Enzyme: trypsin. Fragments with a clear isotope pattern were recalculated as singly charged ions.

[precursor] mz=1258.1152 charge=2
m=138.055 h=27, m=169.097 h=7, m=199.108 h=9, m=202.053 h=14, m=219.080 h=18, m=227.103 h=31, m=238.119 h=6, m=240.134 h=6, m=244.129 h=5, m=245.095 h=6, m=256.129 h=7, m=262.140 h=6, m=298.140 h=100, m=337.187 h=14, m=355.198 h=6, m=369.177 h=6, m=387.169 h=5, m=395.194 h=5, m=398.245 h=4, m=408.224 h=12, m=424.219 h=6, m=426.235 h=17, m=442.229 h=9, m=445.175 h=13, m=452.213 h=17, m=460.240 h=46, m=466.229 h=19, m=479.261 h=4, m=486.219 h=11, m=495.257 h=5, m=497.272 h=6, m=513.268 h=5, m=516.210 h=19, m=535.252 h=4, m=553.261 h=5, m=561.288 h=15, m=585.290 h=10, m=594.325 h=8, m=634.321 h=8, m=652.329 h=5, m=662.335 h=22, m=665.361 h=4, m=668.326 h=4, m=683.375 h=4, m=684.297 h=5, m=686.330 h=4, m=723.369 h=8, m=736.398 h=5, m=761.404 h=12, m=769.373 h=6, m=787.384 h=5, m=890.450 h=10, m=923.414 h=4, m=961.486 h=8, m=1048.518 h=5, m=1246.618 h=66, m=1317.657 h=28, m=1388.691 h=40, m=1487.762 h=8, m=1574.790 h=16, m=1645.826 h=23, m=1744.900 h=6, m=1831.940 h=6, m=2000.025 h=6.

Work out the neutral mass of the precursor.
2514.216 Da, from (m/z − 1.00728) × 2.

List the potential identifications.
AM(+15.99)PEAPASVASVAAPTSAEVTTPTDK
Assignment confidence: confident, 99%

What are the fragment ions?
262.140,y2
460.240,y4
561.288,y5
662.335,y6
761.404,y7
890.450,y8
961.486,y9
1048.518,y10
1246.618,y12
1317.657,y13
1388.691,y14
1487.762,y15
1574.790,y16
1645.826,y17
1744.900,y18
1831.940,y19
2000.025,y21
219.080,b2
445.175,b4
516.210,b5
684.297,b7
244.129,y2-H2O
442.229,y4-H2O
686.330,y14-NH3 2+
452.213,b5-CH4SO
169.097,internal AP
199.108,internal PT
227.103,internal PE
238.119,internal PAS-H2O
240.134,internal APA
245.095,internal M(+15.99)P
256.129,internal PAS
298.140,internal PEA
355.198,internal PASV
369.177,internal EAPA
395.194,internal PEAP
426.235,internal PASVA
466.229,internal PEAPA
486.219,internal PTSAE
513.268,internal PASVAS
553.261,internal PEAPAS
585.290,internal PTSAEV

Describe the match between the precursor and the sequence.
The calculated m/z is 1258.1153, so the error is 0.0 ppm.

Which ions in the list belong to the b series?
b2, b4, b5 and b7.

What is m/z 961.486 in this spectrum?
The ion y9 accounts for m/z 961.486: the last 9 residues (AEVTTPTDK), charge 1+.